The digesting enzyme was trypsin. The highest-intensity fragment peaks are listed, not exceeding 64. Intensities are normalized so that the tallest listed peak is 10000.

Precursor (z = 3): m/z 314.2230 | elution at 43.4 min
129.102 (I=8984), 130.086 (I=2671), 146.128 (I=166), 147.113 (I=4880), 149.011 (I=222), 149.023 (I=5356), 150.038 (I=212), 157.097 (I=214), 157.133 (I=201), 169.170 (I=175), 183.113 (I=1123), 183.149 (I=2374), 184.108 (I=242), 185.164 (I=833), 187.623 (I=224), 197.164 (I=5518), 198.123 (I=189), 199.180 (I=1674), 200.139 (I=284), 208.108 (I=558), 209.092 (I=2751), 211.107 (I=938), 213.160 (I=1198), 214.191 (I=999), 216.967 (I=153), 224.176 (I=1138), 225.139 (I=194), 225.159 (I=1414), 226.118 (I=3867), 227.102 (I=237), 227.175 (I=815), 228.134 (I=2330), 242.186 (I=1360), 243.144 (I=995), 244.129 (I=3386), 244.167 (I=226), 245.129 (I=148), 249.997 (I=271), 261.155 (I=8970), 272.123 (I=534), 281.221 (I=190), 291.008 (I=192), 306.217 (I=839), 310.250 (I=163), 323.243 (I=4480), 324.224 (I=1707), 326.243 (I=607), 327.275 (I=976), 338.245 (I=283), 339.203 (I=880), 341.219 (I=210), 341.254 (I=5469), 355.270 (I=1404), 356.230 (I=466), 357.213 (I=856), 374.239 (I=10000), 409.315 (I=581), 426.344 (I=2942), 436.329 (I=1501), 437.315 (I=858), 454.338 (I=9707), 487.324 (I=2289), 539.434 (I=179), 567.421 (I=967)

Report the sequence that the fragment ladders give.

The 3+ precursor ion, m/z 314.2230, has neutral mass 939.647 Da.

Take water plus a proton (19.018) as the start and read the y series from the C-terminus:
y1 147.113: +128.095 = K
y2 261.155: +114.042 = N
y3 374.239: +113.084 = L/I
y4 487.324: +113.085 = L/I
Difference between MH+ and the last y ion: 453.33 = a gap that this step does not resolve

With a proton (1.007) as the starting point, the b ladder from the N-terminus reads:
b2 242.186: +241.179 = tentatively K + L/I, order unknown
b3 341.254: +99.068 = V
b4 454.338: +113.084 = L/I
b5 567.421: +113.083 = L/I
From the end of the b ladder to the whole peptide (MH+, less water): 355.22 = a gap that this step does not resolve

Result: [241.179 Da]VLLLNK, incomplete where a mass is shown. I and L are not distinguished.

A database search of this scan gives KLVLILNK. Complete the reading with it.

Gap 241.179 -> KL (241.179)
Peptide mass: 939.648 Da (calculated).

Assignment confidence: very high
Marked peaks:
129.102 → y1-H2O
130.086 → y1-NH3
147.113 → y1
185.164 → internal LV-CO
187.623 → y3^2
199.180 → internal LI-CO
200.139 → internal LN-CO
213.160 → internal LV
214.191 → a2
224.176 → b2-H2O
225.159 → b2-NH3
227.175 → internal LI
228.134 → internal LN
242.186 → b2
243.144 → y2-H2O
244.129 → y2-NH3
244.167 → y4^2
261.155 → y2
323.243 → b3-H2O
324.224 → b3-NH3
326.243 → internal LVL
341.219 → internal ILN
341.254 → b3
356.230 → y3-H2O
357.213 → y3-NH3
374.239 → y3
426.344 → a4
436.329 → b4-H2O
437.315 → b4-NH3
454.338 → b4
487.324 → y4
567.421 → b5